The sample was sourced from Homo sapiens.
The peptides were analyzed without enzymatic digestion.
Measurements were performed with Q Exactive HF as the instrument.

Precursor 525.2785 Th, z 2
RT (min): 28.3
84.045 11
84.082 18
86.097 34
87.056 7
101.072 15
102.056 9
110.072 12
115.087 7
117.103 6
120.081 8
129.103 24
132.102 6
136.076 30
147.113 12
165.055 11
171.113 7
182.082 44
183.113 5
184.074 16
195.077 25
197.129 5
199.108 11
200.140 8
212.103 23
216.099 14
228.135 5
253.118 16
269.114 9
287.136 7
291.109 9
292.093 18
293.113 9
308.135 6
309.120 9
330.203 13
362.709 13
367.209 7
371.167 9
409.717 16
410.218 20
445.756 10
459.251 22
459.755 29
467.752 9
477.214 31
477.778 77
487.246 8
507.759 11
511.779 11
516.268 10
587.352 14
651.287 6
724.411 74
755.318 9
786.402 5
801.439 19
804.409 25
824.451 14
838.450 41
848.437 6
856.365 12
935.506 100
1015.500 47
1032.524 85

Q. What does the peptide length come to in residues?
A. The peptide has 9 residues.

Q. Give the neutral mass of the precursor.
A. 1048.542 Da, the result of (m/z minus 1.00728) times 2.

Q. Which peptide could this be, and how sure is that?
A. NPNHRTPTL
Est. probability: 99%

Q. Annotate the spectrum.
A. L/I immonium = 86.097 | a1 = 87.056 | H immonium = 110.072 | y1 = 132.102 | b2-NH3 = 195.077 | b2 = 212.103 | b3-H2O = 308.135 | b3-NH3 = 309.120 | y3 = 330.203 | y6++ = 362.709 | y8-H2O++ = 459.251 | prec-H2O++ = 516.268 | y5 = 587.352 | y6 = 724.411 | y7 = 838.450 | y8 = 935.506

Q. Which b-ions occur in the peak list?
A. b2.

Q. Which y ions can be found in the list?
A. y1, y3, y5, y6, y7 and y8.

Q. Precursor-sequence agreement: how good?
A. Expected m/z 525.2780; deviation +1.0 ppm.